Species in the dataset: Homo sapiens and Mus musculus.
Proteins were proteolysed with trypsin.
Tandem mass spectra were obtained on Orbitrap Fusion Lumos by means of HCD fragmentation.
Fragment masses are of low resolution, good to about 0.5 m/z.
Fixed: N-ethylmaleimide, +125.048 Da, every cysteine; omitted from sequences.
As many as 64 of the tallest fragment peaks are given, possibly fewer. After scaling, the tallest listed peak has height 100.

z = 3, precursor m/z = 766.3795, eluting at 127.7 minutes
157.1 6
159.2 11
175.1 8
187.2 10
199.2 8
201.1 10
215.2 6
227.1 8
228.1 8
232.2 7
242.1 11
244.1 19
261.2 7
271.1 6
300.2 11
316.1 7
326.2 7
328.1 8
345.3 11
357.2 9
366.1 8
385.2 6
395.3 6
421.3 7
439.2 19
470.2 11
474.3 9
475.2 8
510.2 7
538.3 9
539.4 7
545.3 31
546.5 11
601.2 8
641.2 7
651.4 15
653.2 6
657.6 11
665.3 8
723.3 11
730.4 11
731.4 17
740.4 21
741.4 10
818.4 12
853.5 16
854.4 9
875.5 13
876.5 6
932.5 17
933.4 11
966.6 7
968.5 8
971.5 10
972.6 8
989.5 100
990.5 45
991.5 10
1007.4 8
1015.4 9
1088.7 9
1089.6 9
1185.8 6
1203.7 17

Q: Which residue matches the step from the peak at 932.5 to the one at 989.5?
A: Measured gap 57.0 versus residue mass 57.0: a match to glycine (G).

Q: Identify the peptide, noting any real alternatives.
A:
* SDPLCVLLQDVGGGSWAELGR	confident, 99%

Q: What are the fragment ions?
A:
ion	m/z
y1-H2O	157.1
immonium W	159.2
y1 or a2	175.1
y2-NH3	215.2
y2	232.2
b3	300.2
y3	345.3
a4	385.2
b4-H2O	395.3
y4	474.3
y5	545.3
y5 M+1	546.5
b5	641.2
y14^2 or b6-NH3	723.3
y6	731.4
b6	740.4
b6 M+1	741.4
y7	818.4
b7	853.5
b7 M+1	854.4
y8	875.5
y8 M+1	876.5
y9	932.5
y9 M+1	933.4
b8	966.6
y10-H2O	971.5
y10	989.5
y10 M+1	990.5
y11	1088.7
y12	1203.7

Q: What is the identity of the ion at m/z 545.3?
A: m/z: 545.3 | Ion: y5 | Description: the last 5 residues (AELGR), charge 1+

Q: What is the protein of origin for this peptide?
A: Copine-1 (CPNE1, Q99829, Homo sapiens), residues 26 to 46.